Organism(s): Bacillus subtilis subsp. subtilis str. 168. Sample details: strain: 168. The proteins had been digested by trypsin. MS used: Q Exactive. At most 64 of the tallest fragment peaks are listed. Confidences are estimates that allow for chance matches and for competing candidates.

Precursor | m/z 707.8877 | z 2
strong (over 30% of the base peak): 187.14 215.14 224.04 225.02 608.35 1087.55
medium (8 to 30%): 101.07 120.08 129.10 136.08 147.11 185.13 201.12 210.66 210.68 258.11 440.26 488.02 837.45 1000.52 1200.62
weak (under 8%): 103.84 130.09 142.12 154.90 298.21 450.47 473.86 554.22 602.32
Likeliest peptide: TLISYQTPAPPAR (prob. 99%)
Mods: none
Calculated mass: 1413.7616 Da
Mass error: -0.5 ppm
Protein: N-formyl-4-amino-5-aminomethyl-2-methylpyrimidine deformylase (ylmB, O31724)
Species: Bacillus subtilis
Ions assigned: {"immonium Q": 101.07, "immonium Y": 136.08, "a2": 187.14, "internal IS": 201.12, "b2": 215.14, "y4": 440.26, "y6": 608.35, "y8": 837.45, "y9": 1000.52, "y10": 1087.55, "y11": 1200.62}